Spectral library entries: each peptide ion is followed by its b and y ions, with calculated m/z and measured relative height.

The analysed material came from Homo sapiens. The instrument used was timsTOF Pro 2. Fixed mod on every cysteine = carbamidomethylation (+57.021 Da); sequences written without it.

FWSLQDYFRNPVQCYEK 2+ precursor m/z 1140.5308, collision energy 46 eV
727.308  68 "y5"
777.357  8 "b6"
826.376  100 "y6"
923.429  32 "y7"
1037.472  46 "y8"
1193.573  80 "y9"
1243.589  17 "b9"
1357.632  49 "b10"

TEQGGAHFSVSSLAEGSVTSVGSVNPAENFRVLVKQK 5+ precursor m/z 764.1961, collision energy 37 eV
359.156  36 "b3"
403.266  23 "y3"
416.178  31 "b4"
458.201  65 "b9^2"
507.736  64 "b10^2"
544.236  44 "b6"
551.252  60 "b11^2"
594.768  35 "b12^2"
651.310  67 "b13^2"
681.295  43 "b7"
686.828  56 "b14^2"
714.920  58 "y12^2"
751.350  50 "b15^2"
771.941  43 "y13^2"
821.475  38 "y14^2"
823.376  57 "b17^2"
828.363  50 "b8"
864.991  27 "y15^2"
872.910  43 "b18^2"
893.502  100 "y16^2"
915.396  37 "b9"
923.434  40 "b19^2"
943.036  60 "y17^2"
966.950  48 "b20^2"
986.552  91 "y18^2"
1014.464  40 "b10"
1017.657  23 "y8"
1037.076  46 "y19^2"
1044.995  34 "b22^2"
1086.610  34 "y20^2"
1088.511  44 "b23^2"
1101.496  52 "b11"
1158.637  45 "y22^2"
1188.528  40 "b12"
1260.742  54 "y10"
1372.649  29 "b14"
1501.692  4 "b15"

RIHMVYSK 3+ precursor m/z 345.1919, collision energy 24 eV
234.145  23 "y2"
269.650  22 "b4^2"
270.192  21 "b2"
319.184  18 "b5^2"
397.208  20 "y3"
407.251  100 "b3"
496.277  25 "y4"
538.292  32 "b4"
627.317  9 "y5"
637.360  25 "b5"
764.376  15 "y6"
800.424  9 "b6"

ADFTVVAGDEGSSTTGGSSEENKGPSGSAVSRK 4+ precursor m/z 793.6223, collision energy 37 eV
435.187  63 "b4"
534.256  95 "b5"
594.328  87 "y12^2"
633.324  52 "b6"
658.849  100 "y13^2"
704.361  25 "b7"
704.405  56 "y7"
723.371  49 "y14^2"
766.887  71 "y15^2"
791.437  39 "y8"
838.914  35 "y17^2"
867.424  80 "y18^2"
888.490  56 "y9"
917.948  70 "y19^2"
945.511  58 "y10"
968.472  64 "y20^2"
1011.988  53 "y21^2"
1062.474  36 "b11"
1084.015  63 "y23^2"
1148.536  38 "y24^2"
1234.560  39 "y26^2"
1270.079  67 "y27^2"

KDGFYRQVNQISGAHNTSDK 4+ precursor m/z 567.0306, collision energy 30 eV
349.172  41 "y3"
351.164  83 "y6^2"
384.195  28 "b6^2"
386.683  75 "y7^2"
415.194  70 "y8^2"
450.219  60 "y4"
458.710  92 "y9^2"
497.759  58 "b8^2"
515.252  86 "y10^2"
554.780  14 "b9^2"
564.262  100 "y5"
579.281  39 "y11^2"
618.810  68 "b10^2"
636.302  61 "y12^2"
675.352  77 "b11^2"
701.321  31 "y6"
747.378  52 "b13^2"
767.383  58 "b6"
772.358  26 "y7"
829.380  27 "y8"
851.426  51 "b15^2"
916.412  60 "y9"
994.510  22 "b8"
1011.493  27 "y18^2"
1029.496  16 "y10"
1108.553  29 "b9"
1236.612  37 "b10"

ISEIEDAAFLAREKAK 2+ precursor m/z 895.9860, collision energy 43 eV
218.150  100 "y2"
346.245  88 "y3"
572.293  64 "b5"
631.389  50 "y5"
687.320  68 "b6"
976.462  58 "b9"
1033.615  64 "y9"
1104.652  29 "y10"

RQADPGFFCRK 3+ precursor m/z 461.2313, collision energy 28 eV
303.214  16 "y2"
305.660  26 "y4^2"
356.204  10 "b3"
379.194  31 "y5^2"
407.705  23 "y6^2"
456.231  56 "y7^2"
463.245  13 "y3"
471.231  100 "b4"
610.313  42 "y4"
625.305  62 "b6"
757.381  26 "y5"
772.374  31 "b7"
814.403  50 "y6"
911.456  12 "y7"